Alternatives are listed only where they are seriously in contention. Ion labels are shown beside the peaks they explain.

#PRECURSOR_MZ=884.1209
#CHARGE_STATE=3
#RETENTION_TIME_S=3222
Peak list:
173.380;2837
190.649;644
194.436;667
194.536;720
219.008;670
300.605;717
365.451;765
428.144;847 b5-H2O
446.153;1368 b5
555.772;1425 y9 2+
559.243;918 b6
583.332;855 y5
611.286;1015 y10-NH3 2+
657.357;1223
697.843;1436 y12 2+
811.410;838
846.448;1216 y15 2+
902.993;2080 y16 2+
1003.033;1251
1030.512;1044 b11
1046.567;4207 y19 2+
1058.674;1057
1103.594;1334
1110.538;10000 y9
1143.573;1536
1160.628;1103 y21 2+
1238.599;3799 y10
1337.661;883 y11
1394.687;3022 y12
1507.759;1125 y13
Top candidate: TGGDDISTVLALLGVQPEWDAISHR (0.99)
Mods: none
Calculated mass: 2649.3398 Da
Intensity explained: 72%
Backbone bonds with an ion: 12 of 24
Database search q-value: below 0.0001
Organism: Ferrimicrobium acidiphilum

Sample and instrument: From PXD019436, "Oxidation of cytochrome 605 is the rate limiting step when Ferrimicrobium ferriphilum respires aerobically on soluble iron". The biological source of the sample is Ferrimicrobium acidiphilum DSM 19497. Sample conditions: strain: DSM 19497; material: cells. Digestion was done with trypsin. Instrument = Orbitrap Fusion; fragmentation = HCD.